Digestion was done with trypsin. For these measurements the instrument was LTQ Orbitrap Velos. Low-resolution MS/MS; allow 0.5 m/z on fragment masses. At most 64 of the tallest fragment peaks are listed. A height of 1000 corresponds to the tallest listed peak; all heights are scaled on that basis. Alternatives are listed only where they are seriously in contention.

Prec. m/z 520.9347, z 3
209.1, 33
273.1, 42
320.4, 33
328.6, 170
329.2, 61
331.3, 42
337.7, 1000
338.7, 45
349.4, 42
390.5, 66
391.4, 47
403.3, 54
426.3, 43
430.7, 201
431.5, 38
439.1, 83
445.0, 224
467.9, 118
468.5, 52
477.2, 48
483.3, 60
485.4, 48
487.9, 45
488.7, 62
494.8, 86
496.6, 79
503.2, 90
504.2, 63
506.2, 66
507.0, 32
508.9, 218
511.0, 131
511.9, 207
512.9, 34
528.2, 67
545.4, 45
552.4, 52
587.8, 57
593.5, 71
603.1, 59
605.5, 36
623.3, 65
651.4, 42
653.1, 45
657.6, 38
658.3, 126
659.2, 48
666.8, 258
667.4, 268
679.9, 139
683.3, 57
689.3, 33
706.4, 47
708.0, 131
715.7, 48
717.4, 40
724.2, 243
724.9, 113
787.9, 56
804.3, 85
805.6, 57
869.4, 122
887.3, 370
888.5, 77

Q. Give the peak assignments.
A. [(545.4, "y4"), (337.7, "y5 2+"), (430.7, "y7 2+"), (552.4, "y9 2+"), (587.8, "y10 2+"), (666.8, "y12 2+"), (724.2, "y13 2+"), (887.3, "b9"), (508.9, "b10 2+"), (708.0, "b13 2+"), (869.4, "b9-H2O")]

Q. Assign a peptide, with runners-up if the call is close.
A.
1) LDSAAKDADERIEK | near certain, 99%

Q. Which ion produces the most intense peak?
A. The identity of the m/z 337.7 peak is y5 2+: the last 5 residues (ERIEK), charge 2+.

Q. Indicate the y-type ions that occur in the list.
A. y4, y5, y7, y9, y10, y12 and y13.